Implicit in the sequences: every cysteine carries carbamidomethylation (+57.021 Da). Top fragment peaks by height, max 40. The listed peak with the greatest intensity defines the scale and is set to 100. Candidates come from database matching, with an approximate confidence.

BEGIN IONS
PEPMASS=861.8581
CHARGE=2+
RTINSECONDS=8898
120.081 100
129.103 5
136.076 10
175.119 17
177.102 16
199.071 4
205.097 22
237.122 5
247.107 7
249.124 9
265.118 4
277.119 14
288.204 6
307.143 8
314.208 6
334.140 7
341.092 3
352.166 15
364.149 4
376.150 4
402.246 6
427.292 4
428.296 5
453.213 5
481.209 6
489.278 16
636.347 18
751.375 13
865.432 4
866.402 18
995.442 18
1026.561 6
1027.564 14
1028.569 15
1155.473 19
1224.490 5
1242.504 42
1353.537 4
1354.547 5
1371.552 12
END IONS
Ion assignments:
y1 +R: 175.119
y2 +L: 288.204
y3 +N: 402.246
y4 +S: 489.278
y5 +F: 636.347
y6 +D: 751.375
y7 +D: 866.402
y8 +E: 995.442
y9 +C: 1155.473
y10 +S: 1242.504
y11 +E: 1371.552
b2 +FG: 205.097
b3 +F: 352.166
b4 +E: 481.209
y10-H2O: 1224.490
y11-H2O: 1353.537
a2: 177.102
a4: 453.213
internal FE-CO: 249.124
internal FE: 277.119
internal GFE: 334.140
internal FES: 364.149
imm. F: 120.081
y11-H2O iso1: 1354.547
Match: FGFESCEDDFSNLR
Est. probability: 99%
Formula: C74H103N19O27S; Calculated mass: 1721.6992 Da; Error: +1.4 ppm; Explained intensity: 79%; Cleavages seen: 12 of 13; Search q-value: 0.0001; Stretches of unproven order: F1-G2

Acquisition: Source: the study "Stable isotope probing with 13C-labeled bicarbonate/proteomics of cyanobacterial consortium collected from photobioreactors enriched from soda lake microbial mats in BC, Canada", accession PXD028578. Cell pellets lysed in SDT buffer with bead beating and heating; FASP tryptic digestion; nanoLC on 50 cm PepMap C18 column, 260 min gradient, Q Exactive Plus Orbitrap; 13C/12C of peptides by Calis-p. Cleaved with trypsin. The fragments were produced by HCD.